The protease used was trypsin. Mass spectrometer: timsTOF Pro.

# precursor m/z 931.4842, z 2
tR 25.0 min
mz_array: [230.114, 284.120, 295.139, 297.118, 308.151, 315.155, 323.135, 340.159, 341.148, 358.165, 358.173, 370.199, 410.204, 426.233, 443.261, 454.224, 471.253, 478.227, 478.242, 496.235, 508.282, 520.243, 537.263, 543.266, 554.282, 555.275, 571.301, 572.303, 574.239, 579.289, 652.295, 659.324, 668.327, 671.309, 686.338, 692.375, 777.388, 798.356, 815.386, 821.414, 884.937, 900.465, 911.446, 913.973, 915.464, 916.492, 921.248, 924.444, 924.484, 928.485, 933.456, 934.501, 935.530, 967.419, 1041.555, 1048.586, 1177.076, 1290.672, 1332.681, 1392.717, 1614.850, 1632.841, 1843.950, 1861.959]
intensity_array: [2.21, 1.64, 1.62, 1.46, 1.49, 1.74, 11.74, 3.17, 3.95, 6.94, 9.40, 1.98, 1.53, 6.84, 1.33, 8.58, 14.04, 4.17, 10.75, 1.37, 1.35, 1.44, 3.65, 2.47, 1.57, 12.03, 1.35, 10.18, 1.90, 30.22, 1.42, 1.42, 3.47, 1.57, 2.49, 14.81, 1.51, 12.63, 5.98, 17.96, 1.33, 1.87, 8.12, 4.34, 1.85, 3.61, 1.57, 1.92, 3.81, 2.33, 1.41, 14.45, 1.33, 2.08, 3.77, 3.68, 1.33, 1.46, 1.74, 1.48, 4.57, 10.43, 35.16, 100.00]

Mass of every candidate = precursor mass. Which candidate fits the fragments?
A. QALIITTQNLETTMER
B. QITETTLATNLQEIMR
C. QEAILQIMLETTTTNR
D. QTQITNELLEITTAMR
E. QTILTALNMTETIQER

Answer: D
Tally of matched b and y ions: 0 for A, 0 for B, 0 for C, 15 for D and 2 for E.

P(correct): 99%
Marked peaks: b2 230.114; b3-18 340.159; b3-17 341.148; b3 358.173; a4 443.261; b4-17 454.224; b4 471.253; y4 478.242; b5-17 555.275; b5 572.303; y5 579.289; b6-18 668.327; b6 686.338; y6 692.375; b7-17 798.356; b7 815.386; y7 821.414; b8-17 911.446; y8-18 916.492; b8 928.485; y8 934.501; b9 1041.555; y11 1290.672; y14-18 1614.850; y14 1632.841; precursor 1861.959